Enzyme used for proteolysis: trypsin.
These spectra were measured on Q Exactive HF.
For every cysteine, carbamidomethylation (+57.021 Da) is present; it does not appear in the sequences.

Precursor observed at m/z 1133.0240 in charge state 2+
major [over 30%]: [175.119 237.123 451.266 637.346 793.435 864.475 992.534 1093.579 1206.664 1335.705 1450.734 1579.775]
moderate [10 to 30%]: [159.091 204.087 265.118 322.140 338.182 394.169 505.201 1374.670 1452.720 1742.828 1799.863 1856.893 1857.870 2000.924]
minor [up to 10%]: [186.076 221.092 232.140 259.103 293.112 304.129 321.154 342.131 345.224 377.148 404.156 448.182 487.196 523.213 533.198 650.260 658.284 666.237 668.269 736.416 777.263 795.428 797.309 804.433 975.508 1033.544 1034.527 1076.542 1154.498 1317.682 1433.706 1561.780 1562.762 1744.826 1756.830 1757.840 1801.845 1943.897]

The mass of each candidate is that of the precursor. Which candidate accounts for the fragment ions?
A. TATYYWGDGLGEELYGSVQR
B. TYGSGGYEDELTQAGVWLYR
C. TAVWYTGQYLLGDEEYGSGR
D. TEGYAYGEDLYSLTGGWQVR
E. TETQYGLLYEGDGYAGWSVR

Option B: TYGSGGYEDELTQAGVWLYR.

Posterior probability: 0.99
Assigned peaks: 175.119 y1; 338.182 y2; 451.266 y3; 637.346 y4; 736.416 y5; 793.435 y6; 864.475 y7; 992.534 y8; 1093.579 y9; 1206.664 y10; 1335.705 y11; 1450.734 y12; 1579.775 y13; 1742.828 y14; 1799.863 y15; 1856.893 y16; 1943.897 y17; 2000.924 y18; 265.118 b2; 322.140 b3; 523.213 b6; 321.154 y2-NH3; 975.508 y8-NH3; 1433.706 y12-NH3; 1562.762 y13-NH3; 304.129 b3-H2O; 448.182 b5-H2O; 505.201 b6-H2O; 668.269 b7-H2O; 797.309 b8-H2O; 237.123 a2; 221.092 int YG; 259.103 int GSGG; 293.112 int YE; 159.091 immonium W